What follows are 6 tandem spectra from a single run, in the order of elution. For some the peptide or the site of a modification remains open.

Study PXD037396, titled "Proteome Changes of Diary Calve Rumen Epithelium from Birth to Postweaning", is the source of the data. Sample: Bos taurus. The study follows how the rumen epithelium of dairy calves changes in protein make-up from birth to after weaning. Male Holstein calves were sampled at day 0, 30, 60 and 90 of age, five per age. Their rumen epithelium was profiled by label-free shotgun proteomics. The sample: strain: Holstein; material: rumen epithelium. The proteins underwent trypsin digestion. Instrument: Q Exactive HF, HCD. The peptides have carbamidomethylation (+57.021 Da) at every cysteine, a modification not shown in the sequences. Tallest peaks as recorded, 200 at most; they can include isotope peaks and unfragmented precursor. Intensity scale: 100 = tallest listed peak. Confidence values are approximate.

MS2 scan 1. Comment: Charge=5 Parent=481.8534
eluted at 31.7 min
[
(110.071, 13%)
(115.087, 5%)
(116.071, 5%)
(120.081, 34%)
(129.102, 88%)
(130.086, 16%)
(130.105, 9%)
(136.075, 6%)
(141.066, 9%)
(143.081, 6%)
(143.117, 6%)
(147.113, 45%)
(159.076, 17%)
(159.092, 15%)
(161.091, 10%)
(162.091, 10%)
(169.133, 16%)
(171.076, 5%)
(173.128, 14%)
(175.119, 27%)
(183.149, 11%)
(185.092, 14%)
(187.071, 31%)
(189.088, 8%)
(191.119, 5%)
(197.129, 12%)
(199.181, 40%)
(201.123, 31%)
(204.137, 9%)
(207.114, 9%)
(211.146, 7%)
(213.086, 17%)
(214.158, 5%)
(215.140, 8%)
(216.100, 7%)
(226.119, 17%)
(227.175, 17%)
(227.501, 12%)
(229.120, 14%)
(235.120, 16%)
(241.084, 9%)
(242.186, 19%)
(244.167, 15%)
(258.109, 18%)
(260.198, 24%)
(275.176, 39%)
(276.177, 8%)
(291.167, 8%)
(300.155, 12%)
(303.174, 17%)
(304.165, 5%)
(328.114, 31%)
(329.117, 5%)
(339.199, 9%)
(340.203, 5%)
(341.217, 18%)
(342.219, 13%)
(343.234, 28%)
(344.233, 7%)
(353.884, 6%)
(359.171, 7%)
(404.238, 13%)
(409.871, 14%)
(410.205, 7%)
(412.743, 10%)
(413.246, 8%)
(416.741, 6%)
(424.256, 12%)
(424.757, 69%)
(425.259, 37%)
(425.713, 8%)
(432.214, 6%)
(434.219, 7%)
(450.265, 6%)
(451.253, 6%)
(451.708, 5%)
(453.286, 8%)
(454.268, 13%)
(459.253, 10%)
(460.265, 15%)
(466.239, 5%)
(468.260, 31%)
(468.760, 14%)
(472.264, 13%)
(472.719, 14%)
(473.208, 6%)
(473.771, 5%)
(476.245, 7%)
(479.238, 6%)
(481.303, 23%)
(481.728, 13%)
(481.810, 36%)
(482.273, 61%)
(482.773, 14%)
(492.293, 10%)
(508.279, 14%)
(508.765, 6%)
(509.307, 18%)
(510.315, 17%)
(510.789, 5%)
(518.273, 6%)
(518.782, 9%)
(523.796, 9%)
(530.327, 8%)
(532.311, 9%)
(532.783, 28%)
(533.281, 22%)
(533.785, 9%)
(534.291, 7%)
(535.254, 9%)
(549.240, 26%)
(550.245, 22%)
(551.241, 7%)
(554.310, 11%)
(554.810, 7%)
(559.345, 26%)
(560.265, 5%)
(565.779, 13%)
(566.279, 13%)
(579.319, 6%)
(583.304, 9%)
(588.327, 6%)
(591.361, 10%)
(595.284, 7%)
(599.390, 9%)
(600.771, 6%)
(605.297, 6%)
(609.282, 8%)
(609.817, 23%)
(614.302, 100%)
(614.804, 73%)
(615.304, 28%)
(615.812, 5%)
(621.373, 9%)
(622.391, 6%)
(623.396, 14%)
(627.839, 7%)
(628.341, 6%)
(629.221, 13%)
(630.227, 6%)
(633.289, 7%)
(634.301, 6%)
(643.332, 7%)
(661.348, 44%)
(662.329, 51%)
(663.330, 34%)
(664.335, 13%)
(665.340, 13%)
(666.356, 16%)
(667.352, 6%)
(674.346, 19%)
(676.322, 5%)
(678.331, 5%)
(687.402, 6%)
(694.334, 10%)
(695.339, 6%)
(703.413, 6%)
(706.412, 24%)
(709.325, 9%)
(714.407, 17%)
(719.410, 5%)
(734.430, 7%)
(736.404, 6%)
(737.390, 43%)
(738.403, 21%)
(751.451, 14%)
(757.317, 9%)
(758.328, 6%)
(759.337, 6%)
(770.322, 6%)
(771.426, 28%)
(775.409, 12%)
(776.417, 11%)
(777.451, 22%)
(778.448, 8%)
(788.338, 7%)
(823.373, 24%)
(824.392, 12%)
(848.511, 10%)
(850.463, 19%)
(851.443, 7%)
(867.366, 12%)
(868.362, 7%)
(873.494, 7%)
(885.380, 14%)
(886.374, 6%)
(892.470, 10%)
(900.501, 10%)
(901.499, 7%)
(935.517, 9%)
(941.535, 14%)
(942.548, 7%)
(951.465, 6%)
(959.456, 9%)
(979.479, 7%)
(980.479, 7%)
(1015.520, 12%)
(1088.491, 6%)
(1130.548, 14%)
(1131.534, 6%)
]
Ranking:
- IKPHLMSQELPDDWDKQPVK isolated at M+1 [0.99]
Modifications: none | Molecular formula: C108H170N28O32S | Theoretical neutral mass: 2403.2257 Da | Backbone bonds with an ion: 13 of 19 | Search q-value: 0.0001 | Measured neutral mass: 2404.231 Da (M+1 peak)
Fragment matches: y10++ = 614.302 | y1-H2O = 129.102 | y10++ isotope = 614.804 | y11-NH3++ = 662.329 | y1 = 147.113 | b8++ = 468.260 | internal PDD = 328.114 | y10++ 2nd isotope = 615.304 | b9++ = 532.783 | y3 = 343.234 | b9++ isotope = 533.281 | b2 = 242.186 | y6 = 714.407 | y1-NH3 = 130.086 | immonium W = 159.092 | b8++ isotope = 468.760 | y10+++ = 409.871 | y9 = 1130.548 | internal PDDWD = 629.221 | y4-NH3 = 454.268 | internal PHLMS = 566.279 | y9++ = 565.779 | immonium H = 110.071 | b7++ = 404.238 | y8 = 1015.520 | b5+++ = 197.129 | y7 = 900.501 | internal PHLMSQ = 694.334 | b8-H2O++ = 459.253 | y1-H2O isotope = 130.105 | y5 = 599.390 | internal PDDWDK = 757.317 | b9++ 2nd isotope = 533.785 | b8 = 935.517 | y4-H2O = 453.286 | y7 isotope = 901.499 | y10+++ isotope = 410.205 | b9++ 3rd isotope = 534.291 | y10-H2O++ = 605.297 | internal PHLMSQ isotope = 695.339 | internal PDDWD isotope = 630.227 | internal PDD isotope = 329.117

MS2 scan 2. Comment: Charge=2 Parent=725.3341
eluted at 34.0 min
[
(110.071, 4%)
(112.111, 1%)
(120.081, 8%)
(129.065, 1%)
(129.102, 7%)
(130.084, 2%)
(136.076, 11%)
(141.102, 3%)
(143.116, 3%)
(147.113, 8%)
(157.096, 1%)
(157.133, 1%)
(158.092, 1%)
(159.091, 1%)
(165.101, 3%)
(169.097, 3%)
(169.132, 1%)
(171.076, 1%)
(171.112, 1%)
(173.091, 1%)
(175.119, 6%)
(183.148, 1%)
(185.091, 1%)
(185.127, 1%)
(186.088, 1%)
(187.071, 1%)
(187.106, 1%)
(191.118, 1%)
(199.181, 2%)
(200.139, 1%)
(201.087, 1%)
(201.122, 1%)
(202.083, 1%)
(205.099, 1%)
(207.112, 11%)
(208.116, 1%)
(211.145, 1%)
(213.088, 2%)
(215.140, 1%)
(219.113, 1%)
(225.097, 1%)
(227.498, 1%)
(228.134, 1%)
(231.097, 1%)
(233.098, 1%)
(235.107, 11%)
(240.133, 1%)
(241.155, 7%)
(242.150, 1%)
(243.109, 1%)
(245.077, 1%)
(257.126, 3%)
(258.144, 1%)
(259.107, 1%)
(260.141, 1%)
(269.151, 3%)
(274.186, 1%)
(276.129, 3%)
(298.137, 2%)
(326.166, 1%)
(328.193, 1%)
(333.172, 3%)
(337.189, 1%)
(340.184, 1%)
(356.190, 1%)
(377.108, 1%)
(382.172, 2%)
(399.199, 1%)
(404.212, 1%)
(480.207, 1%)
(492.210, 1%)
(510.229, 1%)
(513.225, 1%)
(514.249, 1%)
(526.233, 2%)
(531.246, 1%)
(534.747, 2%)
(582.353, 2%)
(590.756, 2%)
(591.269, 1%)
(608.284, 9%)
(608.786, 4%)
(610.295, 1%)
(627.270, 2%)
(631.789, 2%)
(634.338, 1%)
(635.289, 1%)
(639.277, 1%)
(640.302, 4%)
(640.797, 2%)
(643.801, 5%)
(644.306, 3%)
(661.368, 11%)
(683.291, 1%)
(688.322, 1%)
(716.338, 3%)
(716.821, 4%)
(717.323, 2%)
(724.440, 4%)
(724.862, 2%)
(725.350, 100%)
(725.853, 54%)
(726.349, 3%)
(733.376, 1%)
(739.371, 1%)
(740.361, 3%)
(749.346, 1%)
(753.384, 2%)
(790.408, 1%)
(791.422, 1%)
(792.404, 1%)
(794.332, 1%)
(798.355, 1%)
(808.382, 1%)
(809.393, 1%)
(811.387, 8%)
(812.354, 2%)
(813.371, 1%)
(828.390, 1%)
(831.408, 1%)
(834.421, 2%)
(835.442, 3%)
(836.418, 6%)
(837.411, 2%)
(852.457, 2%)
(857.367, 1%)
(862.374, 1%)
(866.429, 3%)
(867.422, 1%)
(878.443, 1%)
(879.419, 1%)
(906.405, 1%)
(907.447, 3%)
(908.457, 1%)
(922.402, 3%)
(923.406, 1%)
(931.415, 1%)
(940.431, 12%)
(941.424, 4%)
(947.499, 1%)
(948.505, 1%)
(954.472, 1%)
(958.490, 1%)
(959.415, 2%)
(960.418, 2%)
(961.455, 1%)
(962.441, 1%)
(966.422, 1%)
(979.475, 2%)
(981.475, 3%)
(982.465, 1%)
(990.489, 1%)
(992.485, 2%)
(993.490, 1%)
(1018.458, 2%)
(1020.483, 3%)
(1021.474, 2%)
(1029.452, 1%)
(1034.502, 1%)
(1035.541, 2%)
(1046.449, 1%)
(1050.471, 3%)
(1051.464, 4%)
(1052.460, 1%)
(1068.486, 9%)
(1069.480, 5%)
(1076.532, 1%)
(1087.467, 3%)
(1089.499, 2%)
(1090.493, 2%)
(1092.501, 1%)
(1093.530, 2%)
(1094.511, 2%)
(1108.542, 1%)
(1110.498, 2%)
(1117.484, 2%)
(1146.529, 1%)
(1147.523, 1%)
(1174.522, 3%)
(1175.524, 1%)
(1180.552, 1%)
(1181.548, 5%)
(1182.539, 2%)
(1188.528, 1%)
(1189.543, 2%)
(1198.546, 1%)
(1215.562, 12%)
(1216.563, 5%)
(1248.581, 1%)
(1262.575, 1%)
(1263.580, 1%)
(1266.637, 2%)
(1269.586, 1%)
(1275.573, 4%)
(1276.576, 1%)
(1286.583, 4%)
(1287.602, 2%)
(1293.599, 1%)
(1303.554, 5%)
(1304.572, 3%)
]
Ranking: unidentified
Measured neutral mass: 1448.654 Da

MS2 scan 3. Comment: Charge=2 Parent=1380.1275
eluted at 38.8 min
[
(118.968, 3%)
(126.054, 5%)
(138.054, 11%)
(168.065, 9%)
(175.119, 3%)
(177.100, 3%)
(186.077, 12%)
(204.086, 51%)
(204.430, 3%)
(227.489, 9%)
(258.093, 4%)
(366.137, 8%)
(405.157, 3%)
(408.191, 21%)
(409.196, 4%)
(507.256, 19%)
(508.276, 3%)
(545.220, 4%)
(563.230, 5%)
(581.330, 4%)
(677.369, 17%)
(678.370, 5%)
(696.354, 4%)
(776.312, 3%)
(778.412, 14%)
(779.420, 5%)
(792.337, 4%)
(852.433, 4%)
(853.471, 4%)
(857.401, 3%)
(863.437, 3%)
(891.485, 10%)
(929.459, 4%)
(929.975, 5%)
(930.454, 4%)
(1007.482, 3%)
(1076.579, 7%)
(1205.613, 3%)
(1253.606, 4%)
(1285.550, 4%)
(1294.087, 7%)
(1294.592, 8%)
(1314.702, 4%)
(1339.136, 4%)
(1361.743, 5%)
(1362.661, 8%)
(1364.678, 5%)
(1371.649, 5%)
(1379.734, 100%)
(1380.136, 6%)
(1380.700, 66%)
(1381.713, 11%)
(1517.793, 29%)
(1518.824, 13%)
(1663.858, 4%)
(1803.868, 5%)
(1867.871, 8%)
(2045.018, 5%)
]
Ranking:
- TGPCFTQVNNQM[Oxidation]CQGQLTGIVCTK isolated at M+1 [0.90]
Modifications: oxidation on M12 | Molecular formula: C112H184N34O39S4 | Theoretical neutral mass: 2757.2343 Da | Backbone bonds with an ion: 10 of 23 | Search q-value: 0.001 | Measured neutral mass: 2758.240 Da (M+1 peak)
Fragment matches: y3 = 408.191 | y4 = 507.256 | y6 = 677.369 | y7 = 778.412 | y8 = 891.485 | y16 = 1867.871 | y10 = 1076.579 | y12 = 1364.678 | b5 = 563.230 | y6 isotope = 678.370 | y7 isotope = 779.420 | b7 = 792.337 | y3 isotope = 409.196 | b5-H2O = 545.220

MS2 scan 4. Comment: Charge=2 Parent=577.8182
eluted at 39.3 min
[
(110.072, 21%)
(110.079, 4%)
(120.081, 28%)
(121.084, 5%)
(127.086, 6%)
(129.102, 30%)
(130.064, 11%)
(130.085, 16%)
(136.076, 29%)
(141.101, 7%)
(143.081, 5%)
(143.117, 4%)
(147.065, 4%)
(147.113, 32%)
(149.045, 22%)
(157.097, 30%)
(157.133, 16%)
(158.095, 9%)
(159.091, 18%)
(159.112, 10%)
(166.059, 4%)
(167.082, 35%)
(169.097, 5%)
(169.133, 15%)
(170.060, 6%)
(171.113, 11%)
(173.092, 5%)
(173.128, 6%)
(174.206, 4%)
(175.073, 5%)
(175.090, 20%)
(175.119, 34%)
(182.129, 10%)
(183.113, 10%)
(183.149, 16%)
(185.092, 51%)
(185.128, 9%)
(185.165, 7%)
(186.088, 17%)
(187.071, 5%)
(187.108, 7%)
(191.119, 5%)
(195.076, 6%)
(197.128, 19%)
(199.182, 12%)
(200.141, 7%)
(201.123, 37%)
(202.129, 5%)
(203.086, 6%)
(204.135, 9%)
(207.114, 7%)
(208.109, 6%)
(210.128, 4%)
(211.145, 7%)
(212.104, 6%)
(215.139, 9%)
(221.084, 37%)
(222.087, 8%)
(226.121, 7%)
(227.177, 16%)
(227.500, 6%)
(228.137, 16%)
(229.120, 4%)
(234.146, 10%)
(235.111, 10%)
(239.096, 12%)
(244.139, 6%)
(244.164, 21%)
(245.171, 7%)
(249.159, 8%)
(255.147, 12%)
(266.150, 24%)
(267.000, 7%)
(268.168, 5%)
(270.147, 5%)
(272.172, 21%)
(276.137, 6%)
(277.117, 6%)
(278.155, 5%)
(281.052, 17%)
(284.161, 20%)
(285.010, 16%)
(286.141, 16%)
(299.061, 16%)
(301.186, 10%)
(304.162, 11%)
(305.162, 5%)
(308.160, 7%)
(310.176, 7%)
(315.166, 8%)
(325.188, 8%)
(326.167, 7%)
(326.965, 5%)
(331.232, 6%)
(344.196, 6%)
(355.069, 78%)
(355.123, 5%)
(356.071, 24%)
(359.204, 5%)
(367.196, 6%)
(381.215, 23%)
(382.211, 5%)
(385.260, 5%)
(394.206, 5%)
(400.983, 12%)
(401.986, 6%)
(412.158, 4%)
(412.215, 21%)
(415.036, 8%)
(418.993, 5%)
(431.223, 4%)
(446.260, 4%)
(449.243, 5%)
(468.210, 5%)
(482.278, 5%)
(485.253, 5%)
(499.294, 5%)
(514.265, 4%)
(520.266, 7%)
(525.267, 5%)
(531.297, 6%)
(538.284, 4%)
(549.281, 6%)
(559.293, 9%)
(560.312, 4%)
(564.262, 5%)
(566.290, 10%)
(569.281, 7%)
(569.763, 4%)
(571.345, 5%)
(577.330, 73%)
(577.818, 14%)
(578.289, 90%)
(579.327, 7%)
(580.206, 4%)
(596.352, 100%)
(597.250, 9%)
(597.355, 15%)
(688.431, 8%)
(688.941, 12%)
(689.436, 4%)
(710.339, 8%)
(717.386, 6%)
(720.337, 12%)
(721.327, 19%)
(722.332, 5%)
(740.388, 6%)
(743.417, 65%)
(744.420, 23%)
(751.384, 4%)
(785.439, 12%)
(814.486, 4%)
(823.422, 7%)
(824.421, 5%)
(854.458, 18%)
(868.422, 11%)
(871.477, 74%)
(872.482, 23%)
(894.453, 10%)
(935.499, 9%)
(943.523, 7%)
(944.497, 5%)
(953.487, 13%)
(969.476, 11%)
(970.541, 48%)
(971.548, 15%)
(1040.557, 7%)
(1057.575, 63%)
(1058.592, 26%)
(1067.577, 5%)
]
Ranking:
- PSVQFPNLPR [0.99]
Modifications: none | Molecular formula: C53H83N15O14 | Theoretical neutral mass: 1153.6244 Da | Error: -2.2 ppm | Backbone bonds with an ion: 9 of 9 | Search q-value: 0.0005 | Measured neutral mass: 1153.622 Da
Fragment matches: y5 = 596.352 | y7 = 871.477 | y6 = 743.417 | y9 = 1057.575 | b2 = 185.092 | y8 = 970.541 | b2-H2O = 167.082 | y1 = 175.119 | a2 = 157.097 | immonium F = 120.081 | b3-H2O = 266.150 | y7 isotope = 872.482 | y6 isotope = 744.420 | y2 = 272.172 | b4 = 412.215 | b3 = 284.161 | y7-NH3 = 854.458 | y8 isotope = 971.548 | y5 isotope = 597.355 | precursor++ = 577.818 | y2-NH3 = 255.147 | y1-NH3 = 158.095 | b5 = 559.293 | internal PNL = 325.188 | internal SVQ = 315.166 | y9-NH3 = 1040.557 | y4-NH3 = 482.278 | y3 = 385.260 | immonium F isotope = 121.084 | y4 = 499.294 | b4-H2O = 394.206

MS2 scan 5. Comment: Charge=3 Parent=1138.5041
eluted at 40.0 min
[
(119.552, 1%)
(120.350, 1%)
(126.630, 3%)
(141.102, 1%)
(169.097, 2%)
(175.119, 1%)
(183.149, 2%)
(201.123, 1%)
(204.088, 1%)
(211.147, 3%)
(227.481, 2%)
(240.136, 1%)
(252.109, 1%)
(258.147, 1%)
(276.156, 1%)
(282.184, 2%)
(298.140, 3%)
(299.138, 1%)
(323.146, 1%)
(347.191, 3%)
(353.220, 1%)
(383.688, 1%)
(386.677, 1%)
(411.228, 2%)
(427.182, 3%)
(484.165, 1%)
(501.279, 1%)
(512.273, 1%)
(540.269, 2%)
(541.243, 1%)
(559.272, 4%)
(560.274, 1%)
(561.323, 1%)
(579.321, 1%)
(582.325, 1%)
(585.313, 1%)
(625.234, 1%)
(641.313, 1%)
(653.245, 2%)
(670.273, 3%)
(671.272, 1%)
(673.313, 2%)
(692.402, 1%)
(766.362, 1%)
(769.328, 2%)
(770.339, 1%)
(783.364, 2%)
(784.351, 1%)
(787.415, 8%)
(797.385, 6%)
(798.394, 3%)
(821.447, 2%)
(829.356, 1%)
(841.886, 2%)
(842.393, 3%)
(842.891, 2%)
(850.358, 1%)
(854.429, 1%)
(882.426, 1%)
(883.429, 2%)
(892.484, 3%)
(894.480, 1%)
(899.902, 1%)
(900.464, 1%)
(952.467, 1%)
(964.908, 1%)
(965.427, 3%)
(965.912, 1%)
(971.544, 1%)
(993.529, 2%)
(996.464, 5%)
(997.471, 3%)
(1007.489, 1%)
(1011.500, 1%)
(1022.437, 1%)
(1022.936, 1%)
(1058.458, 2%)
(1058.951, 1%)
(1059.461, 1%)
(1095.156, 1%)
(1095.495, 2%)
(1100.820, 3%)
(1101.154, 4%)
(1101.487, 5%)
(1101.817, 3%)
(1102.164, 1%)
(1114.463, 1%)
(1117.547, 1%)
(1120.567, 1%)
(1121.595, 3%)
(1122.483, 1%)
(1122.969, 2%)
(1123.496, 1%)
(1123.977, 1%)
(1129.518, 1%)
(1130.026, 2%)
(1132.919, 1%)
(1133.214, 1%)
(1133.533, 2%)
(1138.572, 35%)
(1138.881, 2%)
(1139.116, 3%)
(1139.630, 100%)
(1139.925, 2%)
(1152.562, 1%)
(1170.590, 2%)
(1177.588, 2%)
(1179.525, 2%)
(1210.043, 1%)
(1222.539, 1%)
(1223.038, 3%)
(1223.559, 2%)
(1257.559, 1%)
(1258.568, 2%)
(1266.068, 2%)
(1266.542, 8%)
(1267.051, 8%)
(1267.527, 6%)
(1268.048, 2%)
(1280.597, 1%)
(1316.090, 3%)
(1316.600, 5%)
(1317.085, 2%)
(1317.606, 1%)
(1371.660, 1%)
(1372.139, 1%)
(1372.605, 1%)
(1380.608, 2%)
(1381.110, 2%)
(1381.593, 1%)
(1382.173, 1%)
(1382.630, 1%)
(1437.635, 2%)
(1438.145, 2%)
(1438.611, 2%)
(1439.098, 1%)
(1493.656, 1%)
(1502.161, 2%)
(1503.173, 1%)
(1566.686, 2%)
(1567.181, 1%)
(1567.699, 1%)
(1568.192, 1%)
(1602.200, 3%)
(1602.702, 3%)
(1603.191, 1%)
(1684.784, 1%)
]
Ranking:
- IPAEENEVSSLEADMDCQN[Deamidated]QRPPENPDAEK [0.60]
- IPAEENEVSSLEADMDCQNQ[Deamidated]RPPENPDAEK [0.20]
- IPAEENEVSSLEADMDCQ[Deamidated]NQRPPENPDAEK [0.20]
Positional isomers that this scan does not fully resolve.
Measured neutral mass: 3412.490 Da
Fragment matches, assuming the first: y22++ = 1266.542 | y22++ isotope = 1267.051 | y9 = 996.464 | y23++ isotope = 1316.600 | y5 = 559.272 | internal PAE = 298.140 | y9 isotope = 997.471 | y23++ = 1316.090 | y28++ isotope = 1602.702 | y3 = 347.191 | b2 = 211.147 | y28++ = 1602.200 | y21++ = 1223.038 | internal PAEENE = 670.273 | y14++ = 842.393 | y16++ = 965.427 | y24++ isotope = 1381.110 | b4 = 411.228 | b7 = 783.364 | a2 = 183.149 | y25++ = 1437.635 | b5 = 540.269 | y24++ = 1380.608 | y26++ = 1502.161 | y25++ isotope = 1438.145 | y18++ = 1058.458 | y6 = 673.313 | y19++ = 1122.969 | y27++ = 1566.686 | y14++ isotope = 842.891 | b3 = 282.184 | y20++ = 1179.525 | y5 isotope = 560.274 | y27++ isotope = 1567.181 | b8 = 882.426 | y28++ 2nd isotope = 1603.191 | y18++ isotope = 1058.951 | y2-H2O = 258.147 | y22-H2O++ = 1257.559 | y7-H2O = 784.351 | y18++ 2nd isotope = 1059.461 | internal PAEENE isotope = 671.272 | b12-H2O = 1280.597 | y19-NH3++ = 1114.463 | y26-NH3++ = 1493.656 | a5 = 512.273 | y10 = 1152.562 | y2 = 276.156 | y15++ = 899.902 | a8 = 854.429

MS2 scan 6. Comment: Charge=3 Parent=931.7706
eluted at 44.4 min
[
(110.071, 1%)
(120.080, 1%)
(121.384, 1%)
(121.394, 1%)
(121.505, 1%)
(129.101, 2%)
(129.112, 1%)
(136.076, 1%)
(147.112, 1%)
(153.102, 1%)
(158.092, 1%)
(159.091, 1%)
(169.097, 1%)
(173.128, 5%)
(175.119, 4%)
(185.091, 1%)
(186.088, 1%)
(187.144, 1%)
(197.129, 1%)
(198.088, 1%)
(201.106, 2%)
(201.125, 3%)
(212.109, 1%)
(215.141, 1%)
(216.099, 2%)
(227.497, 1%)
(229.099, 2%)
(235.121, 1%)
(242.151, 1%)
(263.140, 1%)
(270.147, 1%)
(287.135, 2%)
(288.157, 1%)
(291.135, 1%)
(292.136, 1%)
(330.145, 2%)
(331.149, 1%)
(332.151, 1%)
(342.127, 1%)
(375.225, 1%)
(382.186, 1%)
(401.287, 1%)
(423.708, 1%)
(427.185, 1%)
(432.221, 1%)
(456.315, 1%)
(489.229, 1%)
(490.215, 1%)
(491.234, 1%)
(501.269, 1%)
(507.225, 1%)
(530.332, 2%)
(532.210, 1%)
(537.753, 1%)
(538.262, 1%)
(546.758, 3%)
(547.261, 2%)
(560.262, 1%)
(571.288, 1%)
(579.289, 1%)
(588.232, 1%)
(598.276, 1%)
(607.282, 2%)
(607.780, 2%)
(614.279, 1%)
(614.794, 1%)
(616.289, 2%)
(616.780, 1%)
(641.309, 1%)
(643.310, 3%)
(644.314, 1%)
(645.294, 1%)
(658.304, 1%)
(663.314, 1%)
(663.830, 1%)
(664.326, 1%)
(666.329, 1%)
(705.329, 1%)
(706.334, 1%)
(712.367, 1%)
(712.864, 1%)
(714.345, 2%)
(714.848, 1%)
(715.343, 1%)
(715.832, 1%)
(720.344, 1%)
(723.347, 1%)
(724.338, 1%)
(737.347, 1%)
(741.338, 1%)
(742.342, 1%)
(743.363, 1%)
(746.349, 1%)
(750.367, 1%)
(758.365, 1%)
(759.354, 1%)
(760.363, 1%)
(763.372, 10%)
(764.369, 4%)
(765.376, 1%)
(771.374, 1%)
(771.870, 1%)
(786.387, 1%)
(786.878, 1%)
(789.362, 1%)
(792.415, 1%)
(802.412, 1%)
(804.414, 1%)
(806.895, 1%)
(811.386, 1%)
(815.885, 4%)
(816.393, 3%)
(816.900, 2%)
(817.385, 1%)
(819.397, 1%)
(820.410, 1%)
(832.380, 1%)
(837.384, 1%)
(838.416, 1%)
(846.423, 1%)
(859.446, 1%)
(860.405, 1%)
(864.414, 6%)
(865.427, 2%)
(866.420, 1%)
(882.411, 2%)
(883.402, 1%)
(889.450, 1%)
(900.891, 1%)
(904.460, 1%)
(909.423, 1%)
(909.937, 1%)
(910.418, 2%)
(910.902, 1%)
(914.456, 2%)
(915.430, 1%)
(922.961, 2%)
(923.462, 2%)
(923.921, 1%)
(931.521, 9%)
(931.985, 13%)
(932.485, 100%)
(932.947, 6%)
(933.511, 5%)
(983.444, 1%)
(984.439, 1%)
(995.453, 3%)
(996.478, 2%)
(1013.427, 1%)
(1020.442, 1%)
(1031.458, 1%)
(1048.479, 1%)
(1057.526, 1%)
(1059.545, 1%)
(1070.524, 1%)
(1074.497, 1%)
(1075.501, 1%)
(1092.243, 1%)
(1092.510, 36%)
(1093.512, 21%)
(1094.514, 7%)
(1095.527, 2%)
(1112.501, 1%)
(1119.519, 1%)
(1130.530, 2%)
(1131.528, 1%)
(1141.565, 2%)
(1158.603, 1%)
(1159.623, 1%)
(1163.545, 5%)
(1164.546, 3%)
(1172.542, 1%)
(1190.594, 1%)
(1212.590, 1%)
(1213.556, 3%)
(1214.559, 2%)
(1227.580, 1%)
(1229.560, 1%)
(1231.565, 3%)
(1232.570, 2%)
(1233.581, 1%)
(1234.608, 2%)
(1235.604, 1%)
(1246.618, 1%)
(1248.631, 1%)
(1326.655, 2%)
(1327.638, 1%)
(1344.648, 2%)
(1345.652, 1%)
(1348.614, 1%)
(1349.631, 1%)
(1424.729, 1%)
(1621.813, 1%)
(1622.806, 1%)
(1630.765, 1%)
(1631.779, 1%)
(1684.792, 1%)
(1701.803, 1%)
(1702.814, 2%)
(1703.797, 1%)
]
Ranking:
- SLSSDPHSATFTLTNAAPMTPSFQER [0.99]
Modifications: none | Molecular formula: C120H185N33O42S | Theoretical neutral mass: 2792.3076 Da | Error: -6.3 ppm | Backbone bonds with an ion: 20 of 25 | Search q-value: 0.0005 | Measured neutral mass: 2792.290 Da | Specificity: one end was not made by the enzyme
Fragment matches: y9 = 1092.510 | y9 isotope = 1093.512 | y6 = 763.372 | y9 2nd isotope = 1094.514 | y7 = 864.414 | y10 = 1163.545 | a2 = 173.128 | y6 isotope = 764.369 | y1 = 175.119 | b16++ = 815.885 | y9++ = 546.758 | b2 = 201.125 | y10 isotope = 1164.546 | b12 = 1231.565 | b16++ isotope = 816.393 | y8 = 995.453 | b12-H2O = 1213.556 | internal PM = 229.099 | y9++ isotope = 547.261 | b12-H2O++ = 607.282 | internal PM-CO = 201.106 | b11 = 1130.530 | b14-H2O++ = 714.345 | y2-NH3 = 287.135 | b17 isotope = 1702.814 | b13 = 1344.648 | b12-H2O isotope = 1214.559 | b13-H2O = 1326.655 | b12-H2O++ isotope = 607.780 | b9 = 882.411 | internal TN = 216.099 | b16++ 2nd isotope = 816.900 | b12 isotope = 1232.570 | y11 = 1234.608 | b12++ = 616.289 | b16 = 1630.765 | y11 isotope = 1235.604 | b13 isotope = 1345.652 | b7 = 724.338 | internal PH = 235.121 | b17 = 1701.803 | b11 isotope = 1131.528 | b10 = 983.444 | internal TL = 215.141 | y9-NH3 = 1075.501 | y12 = 1348.614 | immonium F = 120.080 | b12 2nd isotope = 1233.581 | b17-NH3 = 1684.792 | b14-H2O++ isotope = 714.848 | y9-H2O = 1074.497 | b11-H2O = 1112.501 | immonium H = 110.071 | internal NA = 186.088 | y7-H2O = 846.423 | b5 = 490.215 | y5 = 666.329 | b10 isotope = 984.439 | internal TL-CO = 187.144 | b23-H2O++ = 1172.542 | b14++ = 723.347 | y4 = 579.289 | b15-NH3++ = 771.870 | y7-H2O++ = 423.708 | y6-NH3 = 746.349 | y6 2nd isotope = 765.376 | internal PS = 185.091 | y6++ = 382.186 | b16 isotope = 1631.779 | y9-H2O++ = 537.753 | b14-H2O++ 2nd isotope = 715.343 | b13-H2O++ = 663.830 | b15-H2O++ = 771.374 | b3 = 288.157 | b3-H2O = 270.147 | b16-H2O++ = 806.895 | internal PHSATF = 641.309 | internal AP = 169.097 | immonium R = 129.112 | y3 = 432.221 | internal TL-H2O = 197.129 | internal TN-H2O = 198.088 | y8-H2O++ = 489.229 | y1-NH3 = 158.092